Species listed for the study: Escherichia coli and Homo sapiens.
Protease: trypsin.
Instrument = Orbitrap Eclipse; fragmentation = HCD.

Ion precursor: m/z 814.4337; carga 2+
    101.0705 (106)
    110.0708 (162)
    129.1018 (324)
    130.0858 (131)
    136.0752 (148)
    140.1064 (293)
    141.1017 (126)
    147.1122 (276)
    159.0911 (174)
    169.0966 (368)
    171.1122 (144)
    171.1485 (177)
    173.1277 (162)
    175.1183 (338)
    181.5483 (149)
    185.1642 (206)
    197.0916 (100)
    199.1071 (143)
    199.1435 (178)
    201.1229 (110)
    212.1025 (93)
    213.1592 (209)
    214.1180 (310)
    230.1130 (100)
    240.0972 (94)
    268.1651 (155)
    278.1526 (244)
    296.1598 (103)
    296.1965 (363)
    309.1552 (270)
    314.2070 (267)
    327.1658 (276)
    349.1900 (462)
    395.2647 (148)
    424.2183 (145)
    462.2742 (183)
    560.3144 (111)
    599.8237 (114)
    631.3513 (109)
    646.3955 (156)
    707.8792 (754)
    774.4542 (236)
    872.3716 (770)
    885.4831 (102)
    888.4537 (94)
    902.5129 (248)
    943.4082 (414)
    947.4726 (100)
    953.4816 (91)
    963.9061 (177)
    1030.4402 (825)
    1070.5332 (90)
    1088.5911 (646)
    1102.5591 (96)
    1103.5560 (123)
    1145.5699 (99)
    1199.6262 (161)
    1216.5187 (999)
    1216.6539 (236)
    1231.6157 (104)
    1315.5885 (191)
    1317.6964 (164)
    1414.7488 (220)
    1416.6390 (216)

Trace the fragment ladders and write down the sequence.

Precursor at m/z 814.4337 and 2+, hence neutral mass 1626.853 Da.

Stepping through the y ions from the C-terminus, beginning from water plus a proton (19.018):
y1 147.1122: +128.0944 = K
y2 278.1526: +131.0404 = M
y3 349.1900: +71.0374 = A
y4 462.2742: +113.0842 = L/I
y 646.3955: +184.1213 = tentatively A + L/I, order unknown
y 774.4542: +128.0587 = Q
y 902.5129: +128.0587 = Q
y 1088.5911: +186.0782 = W
y 1216.6539: +128.0628 = Q
y 1317.6964: +101.0425 = T
y 1414.7488: +97.0524 = P
From the last y ion up to MH+: 213.11 = tentatively G + R, or N + V, order unknown

Together the steps give <gap 213.11>PTQWQQ<gap 184.1213>LAMK, with each open stretch written as its mass. Mass does not tell L from I, so L stands for either.

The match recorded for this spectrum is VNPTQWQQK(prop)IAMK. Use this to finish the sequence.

213.11 Da is VN, whose residues add up to 213.111.
184.1213 Da is K(prop), whose residues add up to 184.121.
Peptide mass: 1626.855 Da (calculated).

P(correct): 90%
Peak assignments: 147.11 is y1, 278.15 is y2, 349.19 is y3, 462.27 is y4, 646.40 is y5, 774.45 is y6, 902.51 is y7, 1088.59 is y8, 1216.65 is y9, 1317.70 is y10, 1414.75 is y11, 707.88 is y11(2+), 214.12 is b2, 129.10 is y1-H2O, 130.09 is y1-NH3, 885.48 is y7-NH3, 1199.63 is y9-NH3, 197.09 is b2-NH3, 309.16 is PTQ-H2O internal, 327.17 is PTQ internal, 101.07 is immonium Q, 159.09 is immonium W